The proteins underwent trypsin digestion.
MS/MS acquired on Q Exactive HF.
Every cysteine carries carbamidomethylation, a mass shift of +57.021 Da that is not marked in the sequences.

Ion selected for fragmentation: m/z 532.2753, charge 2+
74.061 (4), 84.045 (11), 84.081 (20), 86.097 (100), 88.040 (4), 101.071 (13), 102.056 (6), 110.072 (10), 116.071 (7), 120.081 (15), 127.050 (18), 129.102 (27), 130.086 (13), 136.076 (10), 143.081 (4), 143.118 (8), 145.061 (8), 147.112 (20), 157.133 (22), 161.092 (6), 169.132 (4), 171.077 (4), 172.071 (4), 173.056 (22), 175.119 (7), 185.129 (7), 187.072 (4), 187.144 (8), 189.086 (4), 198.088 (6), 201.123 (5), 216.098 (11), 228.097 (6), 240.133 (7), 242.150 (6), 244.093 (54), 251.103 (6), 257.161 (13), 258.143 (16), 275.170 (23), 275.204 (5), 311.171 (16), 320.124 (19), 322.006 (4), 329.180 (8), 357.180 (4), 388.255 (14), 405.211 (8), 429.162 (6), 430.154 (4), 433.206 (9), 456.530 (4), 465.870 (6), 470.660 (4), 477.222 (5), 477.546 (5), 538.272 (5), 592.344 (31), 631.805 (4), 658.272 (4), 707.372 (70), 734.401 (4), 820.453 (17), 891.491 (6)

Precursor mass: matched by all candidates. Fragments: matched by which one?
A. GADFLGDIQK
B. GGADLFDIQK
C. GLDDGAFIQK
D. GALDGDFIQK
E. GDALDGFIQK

Answer: E, GDALDGFIQK. A count of matched b and y ions gives 5 for A, 3 for B, 3 for C, 6 for D and 10 for E.

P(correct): 0.99
What each peak is: y(1) (147.11) | y(2) (275.17) | y(3) (388.26) | y(5) (592.34) | y(6) (707.37) | y(7) (820.45) | y(8) (891.49) | b(2) (173.06) | b(3) (244.09) | b(4) (357.18) | y(1)-H2O (129.10) | y(1)-NH3 (130.09) | y(2)-H2O (257.16) | y(2)-NH3 (258.14) | a(2) (145.06) | a(3) (216.10) | a(4) (329.18) | int. AL-CO (157.13) | int. AL (185.13) | int. DA (187.07) | int. IQ (242.15) | int. DGF (320.12) | int. LDGF (433.21) | immonium Q-NH3 (84.05) | immonium K-NH3 (84.08) | immonium L/I (86.10) | immonium D (88.04) | immonium Q (101.07) | immonium F (120.08)